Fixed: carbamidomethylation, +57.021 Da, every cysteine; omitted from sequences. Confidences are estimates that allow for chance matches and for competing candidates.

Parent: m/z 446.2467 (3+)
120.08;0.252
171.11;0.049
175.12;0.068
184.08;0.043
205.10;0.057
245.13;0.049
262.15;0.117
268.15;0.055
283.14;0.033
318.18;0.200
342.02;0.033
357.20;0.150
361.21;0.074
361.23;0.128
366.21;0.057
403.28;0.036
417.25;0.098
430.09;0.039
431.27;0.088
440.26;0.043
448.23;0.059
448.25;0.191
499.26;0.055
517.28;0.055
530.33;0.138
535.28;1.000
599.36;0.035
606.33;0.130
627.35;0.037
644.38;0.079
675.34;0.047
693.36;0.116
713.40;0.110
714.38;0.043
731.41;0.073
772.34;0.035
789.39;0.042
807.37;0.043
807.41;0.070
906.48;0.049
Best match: IGFLVNSASSVSR [firm, 99%]
Mods: none
Elemental formula: C58H97N17O19
Theoretical neutral mass: 1335.7147 Da
Precursor error: +2.7 ppm
Share of listed intensity explained: 81%
Cleavages seen: 11 of 12
From protein: Beta-D-xylosidase 4 (BXL4_1, A0A438CFP8)
Residues: 78-90
Taxon: Vitis vinifera
Order not fixed by the main ion series: I1-G2
Annotated peaks: 120.08 [immonium F], 171.11 [b(2)], 175.12 [y(1)], 205.10 [internal GF], 245.13 [y(2)-NH3], 262.15 [y(2)], 268.15 [y(5)^2], 318.18 [b(3)], 361.21 [y(3)], 417.25 [internal GFLV], 431.27 [b(4)], 448.25 [y(4)], 517.28 [y(5)-H2O], 530.33 [b(5)], 535.28 [y(5)], 606.33 [y(6)], 627.35 [b(6)-NH3], 644.38 [b(6)], 675.34 [y(7)-H2O], 693.36 [y(7)], 713.40 [b(7)-H2O], 714.38 [b(7)-NH3], 731.41 [b(7)], 789.39 [y(8)-H2O], 807.41 [y(8)], 906.48 [y(9)]

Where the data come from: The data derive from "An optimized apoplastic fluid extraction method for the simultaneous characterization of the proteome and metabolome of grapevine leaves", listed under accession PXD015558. The sample was obtained from Vitis vinifera. Sample details: material: leaf apoplastic fluid; extract: apoplastic proteins, methanol/ammonium acetate precipitated, in-gel trypsin digest. Cleavage enzyme: trypsin. Instrument for these spectra: TripleTOF 6600.